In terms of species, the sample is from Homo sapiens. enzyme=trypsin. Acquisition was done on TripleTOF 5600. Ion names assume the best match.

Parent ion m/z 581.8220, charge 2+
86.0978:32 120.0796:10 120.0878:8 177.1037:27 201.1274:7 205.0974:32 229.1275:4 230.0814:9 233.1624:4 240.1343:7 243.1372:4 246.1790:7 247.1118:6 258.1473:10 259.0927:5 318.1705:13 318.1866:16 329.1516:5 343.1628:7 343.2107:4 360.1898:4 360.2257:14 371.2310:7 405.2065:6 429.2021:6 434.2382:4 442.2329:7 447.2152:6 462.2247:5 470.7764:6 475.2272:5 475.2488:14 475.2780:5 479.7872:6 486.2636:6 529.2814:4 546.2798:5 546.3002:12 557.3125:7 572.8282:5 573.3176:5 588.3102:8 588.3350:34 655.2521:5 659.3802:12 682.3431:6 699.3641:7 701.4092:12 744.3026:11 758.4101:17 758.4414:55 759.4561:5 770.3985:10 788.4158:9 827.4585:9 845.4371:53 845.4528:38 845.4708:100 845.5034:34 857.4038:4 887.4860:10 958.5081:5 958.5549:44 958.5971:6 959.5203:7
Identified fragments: 246.1790 y2 +VK | 360.2257 y3 +N | 475.2488 y4 +D | 588.3350 y5 +L | 701.4092 y6 +L | 758.4414 y7 +G | 845.4708 y8 +S | 958.5549 y9 +L | 479.7872 y9^2+ | 205.0974 b2 +GF | 318.1866 b3 +L | 405.2065 b4 +S | 827.4585 y8-H2O | 470.7764 y9-H2O^2+ | 557.3125 b6-H2O | 177.1037 a2 | 572.8282 prec-H2O^2+ | 573.3176 prec-NH3^2+ | 343.1628 internal-LDN | 371.2310 internal-LSGL | 86.0978 imm. L/I | 120.0796 imm. F
Leading candidate: GFLSGLLDNVK, probability 0.99
PTMs: none; Precursor mass error: -8.5 ppm; Source protein: Mitochondrial import inner membrane translocase subunit TIM44 (TIMM44, O43615); Position in protein: 58-68; Species: Homo sapiens